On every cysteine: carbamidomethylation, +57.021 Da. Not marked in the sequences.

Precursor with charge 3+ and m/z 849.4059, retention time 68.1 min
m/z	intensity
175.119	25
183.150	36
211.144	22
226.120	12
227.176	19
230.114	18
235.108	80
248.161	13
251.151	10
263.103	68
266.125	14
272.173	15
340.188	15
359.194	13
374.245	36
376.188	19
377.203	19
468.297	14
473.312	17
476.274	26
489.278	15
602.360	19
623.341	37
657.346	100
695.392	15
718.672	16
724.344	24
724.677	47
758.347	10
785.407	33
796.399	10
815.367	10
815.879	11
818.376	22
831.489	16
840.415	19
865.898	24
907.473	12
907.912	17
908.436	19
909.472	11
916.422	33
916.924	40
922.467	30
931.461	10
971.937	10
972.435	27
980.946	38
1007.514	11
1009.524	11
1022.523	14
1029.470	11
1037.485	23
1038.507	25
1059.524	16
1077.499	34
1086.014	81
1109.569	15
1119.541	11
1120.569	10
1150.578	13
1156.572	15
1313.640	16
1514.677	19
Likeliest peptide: DFLPLETTNNNNNHHQPGAWAR
Conf.: 99%
Modifications: none; Formula: C110H160N36O35; Calculated mass: 2545.1847 Da; Precursor mass error: +4.4 ppm; Matched intensity: 60%; Bonds covered: 13 of 21; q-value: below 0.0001; Species: Homo sapiens; Precursor neutral mass: 2545.196 Da
Identified fragments:
175.119	25	y1
183.150	36	internal LP-CO
211.144	22	internal LP
226.120	12	internal QP
227.176	19	n/a
230.114	18	n/a
235.108	80	a2
248.161	13	n/a
251.151	10	n/a
263.103	68	b2
266.125	14	internal HQ
272.173	15	n/a
340.188	15	internal PLE
359.194	13	n/a
374.245	36	n/a
376.188	19	b3
377.203	19	n/a
468.297	14	n/a
473.312	17	n/a
476.274	26	n/a
489.278	15	n/a
602.360	19	n/a
623.341	37	n/a
657.346	100	y6
695.392	15	n/a
718.672	16	n/a
724.344	24	y19^3
724.677	47	y19^3 iso1
758.347	10	y13^2
785.407	33	y7
796.399	10	n/a
815.367	10	y14^2
815.879	11	n/a
818.376	22	n/a
831.489	16	n/a
840.415	19	n/a
865.898	24	y15^2
907.473	12	n/a
907.912	17	y16-NH3^2
908.436	19	n/a
909.472	11	n/a
916.422	33	y16^2
916.924	40	y16^2 iso1
922.467	30	y8
931.461	10	n/a
971.937	10	y17-H2O^2
972.435	27	y17-NH3^2
980.946	38	y17^2
1007.514	11	n/a
1009.524	11	n/a
1022.523	14	n/a
1029.470	11	n/a
1037.485	23	y18^2
1038.507	25	n/a
1059.524	16	y9
1077.499	34	y19-NH3^2
1086.014	81	y19^2
1109.569	15	n/a
1119.541	11	n/a
1120.569	10	n/a
1150.578	13	n/a
1156.572	15	n/a
1313.640	16	n/a
1514.677	19	n/a

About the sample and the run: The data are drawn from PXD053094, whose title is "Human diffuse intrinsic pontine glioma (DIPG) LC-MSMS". Sample: Homo sapiens. Experimental condition: material: anti-Flag immunoprecipitate from whole-cell lysate; extract: Flag affinity pull-down, SDS-PAGE gel bands. The digestion used trypsin. These are HCD spectra acquired on Q Exactive HF.